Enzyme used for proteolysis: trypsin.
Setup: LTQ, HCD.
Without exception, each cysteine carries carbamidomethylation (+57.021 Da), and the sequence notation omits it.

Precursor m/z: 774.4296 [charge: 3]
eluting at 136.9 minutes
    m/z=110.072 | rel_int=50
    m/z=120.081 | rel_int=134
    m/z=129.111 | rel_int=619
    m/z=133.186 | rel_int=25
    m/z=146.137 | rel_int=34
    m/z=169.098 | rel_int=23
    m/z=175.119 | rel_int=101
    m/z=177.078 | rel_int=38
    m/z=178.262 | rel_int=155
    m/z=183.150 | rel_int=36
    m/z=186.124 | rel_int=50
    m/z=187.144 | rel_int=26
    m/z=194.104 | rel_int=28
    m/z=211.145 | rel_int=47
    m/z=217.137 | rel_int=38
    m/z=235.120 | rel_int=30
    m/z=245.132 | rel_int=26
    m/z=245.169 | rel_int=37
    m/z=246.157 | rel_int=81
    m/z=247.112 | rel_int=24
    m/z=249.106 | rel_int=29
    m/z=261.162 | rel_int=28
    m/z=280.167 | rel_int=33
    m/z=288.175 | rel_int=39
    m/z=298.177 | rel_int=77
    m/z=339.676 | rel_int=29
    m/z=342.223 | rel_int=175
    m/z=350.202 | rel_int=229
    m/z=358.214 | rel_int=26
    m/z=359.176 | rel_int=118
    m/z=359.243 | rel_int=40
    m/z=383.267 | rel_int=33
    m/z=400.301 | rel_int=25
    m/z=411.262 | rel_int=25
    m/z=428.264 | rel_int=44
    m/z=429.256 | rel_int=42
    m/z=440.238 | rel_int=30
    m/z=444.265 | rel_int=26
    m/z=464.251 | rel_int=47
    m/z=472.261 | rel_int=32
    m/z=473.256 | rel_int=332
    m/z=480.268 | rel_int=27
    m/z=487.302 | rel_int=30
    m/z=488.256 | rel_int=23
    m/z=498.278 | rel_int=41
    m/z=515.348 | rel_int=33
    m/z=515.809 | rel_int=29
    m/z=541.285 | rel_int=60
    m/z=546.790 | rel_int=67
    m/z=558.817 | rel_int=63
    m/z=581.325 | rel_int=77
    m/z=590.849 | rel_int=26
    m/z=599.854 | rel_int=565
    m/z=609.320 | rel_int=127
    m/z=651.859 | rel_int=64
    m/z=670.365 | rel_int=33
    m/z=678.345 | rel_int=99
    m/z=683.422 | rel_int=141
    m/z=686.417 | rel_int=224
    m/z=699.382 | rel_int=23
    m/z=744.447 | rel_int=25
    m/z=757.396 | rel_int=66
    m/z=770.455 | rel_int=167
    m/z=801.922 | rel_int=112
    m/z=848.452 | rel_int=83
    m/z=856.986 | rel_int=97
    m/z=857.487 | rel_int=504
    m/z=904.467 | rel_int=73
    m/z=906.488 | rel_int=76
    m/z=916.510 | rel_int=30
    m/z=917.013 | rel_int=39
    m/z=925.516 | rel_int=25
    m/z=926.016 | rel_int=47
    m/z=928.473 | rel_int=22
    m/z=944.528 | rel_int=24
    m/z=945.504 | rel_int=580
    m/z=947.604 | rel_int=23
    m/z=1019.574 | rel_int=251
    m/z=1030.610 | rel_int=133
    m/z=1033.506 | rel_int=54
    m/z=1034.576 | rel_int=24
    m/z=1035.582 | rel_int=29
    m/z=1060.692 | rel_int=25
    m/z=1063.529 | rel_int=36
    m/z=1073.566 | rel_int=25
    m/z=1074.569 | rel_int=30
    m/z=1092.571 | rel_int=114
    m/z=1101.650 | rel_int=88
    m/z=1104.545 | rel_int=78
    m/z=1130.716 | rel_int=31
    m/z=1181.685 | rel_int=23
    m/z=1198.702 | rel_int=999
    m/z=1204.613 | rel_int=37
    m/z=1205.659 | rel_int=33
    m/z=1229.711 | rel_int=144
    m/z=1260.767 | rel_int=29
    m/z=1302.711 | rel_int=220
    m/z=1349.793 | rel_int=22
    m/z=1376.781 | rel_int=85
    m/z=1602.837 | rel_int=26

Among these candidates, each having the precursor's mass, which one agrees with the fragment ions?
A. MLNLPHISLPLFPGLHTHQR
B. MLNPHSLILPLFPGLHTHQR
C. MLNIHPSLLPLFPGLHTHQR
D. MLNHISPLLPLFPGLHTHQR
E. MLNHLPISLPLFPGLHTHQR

C fits best.

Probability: 99%
Fragment assignments: 175.12 = y1; 440.24 = y3; 541.29 = y4; 678.35 = y5; 339.68 = y5^2+; 848.45 = y7; 945.50 = y8; 473.26 = y8^2+; 1092.57 = y9; 546.79 = y9^2+; 1205.66 = y10; 1302.71 = y11; 651.86 = y11^2+; 856.99 = y15^2+; 925.52 = y16^2+; 245.13 = b2; 359.18 = b3; 472.26 = b4; 609.32 = b5; 906.49 = b8; 1019.57 = b9; 558.82 = b10^2+; 1229.71 = b11; 1376.78 = b12; 928.47 = y8-NH3; 464.25 = y8-H2O^2+; 1074.57 = y9-H2O; 916.51 = y16-H2O^2+; 217.14 = a2; 444.27 = a4; 581.33 = a5; 280.17 = int(PSL-H2O); 298.18 = int(PSL); 358.21 = int(PLF); 411.26 = int(PSLL); 110.07 = imm H; 120.08 = imm F; 917.01 = y16-H2O^2+ M+1; 926.02 = y16^2+ M+1